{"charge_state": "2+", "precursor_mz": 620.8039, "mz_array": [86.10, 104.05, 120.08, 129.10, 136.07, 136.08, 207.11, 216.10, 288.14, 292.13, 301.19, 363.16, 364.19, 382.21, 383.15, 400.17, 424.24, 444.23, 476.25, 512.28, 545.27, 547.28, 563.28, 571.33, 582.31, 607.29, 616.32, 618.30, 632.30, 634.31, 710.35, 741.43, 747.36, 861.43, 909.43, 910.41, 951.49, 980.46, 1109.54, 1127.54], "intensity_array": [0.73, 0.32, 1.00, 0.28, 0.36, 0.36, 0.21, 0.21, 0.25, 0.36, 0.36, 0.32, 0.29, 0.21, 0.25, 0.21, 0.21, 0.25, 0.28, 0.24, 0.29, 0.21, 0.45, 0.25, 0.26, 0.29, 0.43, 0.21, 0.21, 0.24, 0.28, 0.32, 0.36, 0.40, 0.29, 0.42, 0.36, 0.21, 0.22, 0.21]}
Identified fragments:
- y11, 1127.54
- y6-H2O, 632.30
- immonium L/I, 86.10
- immonium M, 104.05
- immonium Y, 136.08
Leading candidate: LSSTAMYSAPGR
Conf.: tentative

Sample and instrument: The sample was sourced from Homo sapiens. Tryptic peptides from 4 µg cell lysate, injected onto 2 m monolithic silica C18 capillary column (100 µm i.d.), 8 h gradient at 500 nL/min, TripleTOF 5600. Sample conditions: material: induced pluripotent stem cells; strain: 32R1-P32. The peptides come from proteins digested with trypsin. The mass spectrometer was TripleTOF 5600.